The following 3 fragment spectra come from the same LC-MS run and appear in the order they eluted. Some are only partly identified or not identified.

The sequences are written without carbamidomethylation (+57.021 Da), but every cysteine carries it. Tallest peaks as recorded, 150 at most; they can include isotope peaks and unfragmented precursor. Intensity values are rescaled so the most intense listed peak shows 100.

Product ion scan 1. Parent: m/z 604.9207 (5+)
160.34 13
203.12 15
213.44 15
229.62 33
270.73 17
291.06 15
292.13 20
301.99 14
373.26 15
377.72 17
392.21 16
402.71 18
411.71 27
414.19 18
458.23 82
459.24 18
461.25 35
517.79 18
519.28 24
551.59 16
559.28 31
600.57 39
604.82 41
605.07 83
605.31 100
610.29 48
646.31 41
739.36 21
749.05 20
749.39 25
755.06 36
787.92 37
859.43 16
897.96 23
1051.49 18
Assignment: LREQGHTVIGVDLKEGEVVSDLSTPEGR
Probability: 60%
Ions assigned:
229.62,y4(2+)
402.71,b7-H2O(2+)
411.71,b7(2+)
458.23,y4
459.24,y4+i
461.25,b8(2+)
517.79,b9(2+)
559.28,y5
646.31,y6

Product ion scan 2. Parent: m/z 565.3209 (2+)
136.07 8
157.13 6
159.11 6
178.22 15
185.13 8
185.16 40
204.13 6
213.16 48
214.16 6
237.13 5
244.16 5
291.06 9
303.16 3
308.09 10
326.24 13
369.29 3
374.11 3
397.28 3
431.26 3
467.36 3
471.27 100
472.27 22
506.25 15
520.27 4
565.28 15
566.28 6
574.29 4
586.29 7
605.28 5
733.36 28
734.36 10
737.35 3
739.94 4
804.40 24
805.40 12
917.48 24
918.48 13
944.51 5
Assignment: VLLAFDPGAAR
Probability: 99%
Monoisotopic mass: 1128.6291 Da
Share of listed intensity explained: 72%
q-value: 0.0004
Taxon: Mycolicibacterium smegmatis
Residues the ladder does not order: V1-L2, P7-R11
Ions assigned:
157.13,int. LA-CO
185.13,int. LA
185.16,a2
213.16,b2
214.16,b2+i
326.24,b3
369.29,a4
397.28,b4
471.27,y5
472.27,y5+i
586.29,y6
733.36,y7
734.36,y7+i
804.40,y8
805.40,y8+i
917.48,y9
918.48,y9+i

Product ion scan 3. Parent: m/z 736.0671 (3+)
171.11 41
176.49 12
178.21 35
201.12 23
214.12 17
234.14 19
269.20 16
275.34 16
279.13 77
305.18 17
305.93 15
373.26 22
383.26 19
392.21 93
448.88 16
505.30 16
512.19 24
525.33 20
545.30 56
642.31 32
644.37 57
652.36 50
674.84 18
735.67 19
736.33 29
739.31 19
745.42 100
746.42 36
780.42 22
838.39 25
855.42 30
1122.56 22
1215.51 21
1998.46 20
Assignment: VALVGQHAETDLNITVGDVVR
Probability: 90%
Monoisotopic mass: 2205.1753 Da
Share of listed intensity explained: 33%
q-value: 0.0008
Taxon: Mycolicibacterium smegmatis
Residues the ladder does not order: V1-A2, L3-V4, G5-N13, G17-D18, V19-R21
Ions assigned:
171.11,b2
373.26,y3
383.26,b4
545.30,y5
644.37,y6
674.84,b13(2+)
745.42,y7
746.42,y7+i

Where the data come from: Sample species: Mycolicibacterium smegmatis. The sample: material: cells; genotype: CarD-FLAG; treatment: anhydrotetracycline induction; dose: 1 ng/mL anhydrotetracycline; time: stationary phase (24 h); medium: Middlebrook 7H9 with 0.2% glycerol and 0.05% Tween 80; extract: anti-FLAG immunoprecipitation eluate. Proteolytic enzyme: trypsin. For these measurements the instrument was Orbitrap Fusion Lumos and fragmentation was done by HCD.